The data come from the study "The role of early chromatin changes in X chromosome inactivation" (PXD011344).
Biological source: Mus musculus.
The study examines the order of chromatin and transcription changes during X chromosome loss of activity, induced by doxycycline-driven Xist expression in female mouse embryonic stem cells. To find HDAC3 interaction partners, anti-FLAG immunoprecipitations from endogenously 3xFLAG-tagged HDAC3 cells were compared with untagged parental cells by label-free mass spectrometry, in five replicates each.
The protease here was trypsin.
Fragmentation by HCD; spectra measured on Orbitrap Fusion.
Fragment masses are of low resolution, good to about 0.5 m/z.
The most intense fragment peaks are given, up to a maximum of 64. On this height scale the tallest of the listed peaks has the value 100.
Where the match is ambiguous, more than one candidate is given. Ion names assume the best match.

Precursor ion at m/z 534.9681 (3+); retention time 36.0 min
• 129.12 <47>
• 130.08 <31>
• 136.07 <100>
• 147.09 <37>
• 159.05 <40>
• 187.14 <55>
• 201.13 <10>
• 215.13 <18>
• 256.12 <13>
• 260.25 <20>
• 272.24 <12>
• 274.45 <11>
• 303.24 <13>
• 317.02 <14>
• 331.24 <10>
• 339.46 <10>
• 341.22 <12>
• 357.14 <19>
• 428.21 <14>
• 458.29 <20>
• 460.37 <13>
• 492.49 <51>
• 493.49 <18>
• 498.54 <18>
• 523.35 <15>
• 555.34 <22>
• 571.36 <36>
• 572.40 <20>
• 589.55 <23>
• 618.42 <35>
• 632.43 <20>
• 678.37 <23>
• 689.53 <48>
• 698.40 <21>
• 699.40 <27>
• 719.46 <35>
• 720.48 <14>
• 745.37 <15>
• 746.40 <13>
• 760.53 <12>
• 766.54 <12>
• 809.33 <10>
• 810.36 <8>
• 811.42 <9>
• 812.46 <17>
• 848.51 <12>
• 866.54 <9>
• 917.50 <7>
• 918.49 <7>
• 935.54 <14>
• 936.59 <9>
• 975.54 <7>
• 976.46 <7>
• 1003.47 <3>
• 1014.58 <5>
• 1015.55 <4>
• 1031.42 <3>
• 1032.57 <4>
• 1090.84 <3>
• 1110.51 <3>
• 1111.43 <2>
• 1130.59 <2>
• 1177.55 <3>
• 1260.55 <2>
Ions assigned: 129.12 y1-H2O | 147.09 y1 | 187.14 a2 | 215.13 b2 | 260.25 y2 | 458.29 b4 | 460.37 y4 | 571.36 b5 | 618.42 y6 | 719.46 y7 | 720.48 y7 isotope | 848.51 y8 | 917.50 y9-H2O | 918.49 y9-NH3 | 935.54 y9 | 936.59 y9 isotope | 1032.57 y10 | 1260.55 y12
Putative peptide: TIKDIPSETGTSLIK
Estimated confidence: 0.99
PTMs: none
Source protein: Microtubule-actin cross-linking factor 1, isoforms 1/2/3/4 (Macf1, Q9QXZ0)
Location: 2174-2188
Taxon: Mus musculus
Observed mass: 1601.882 Da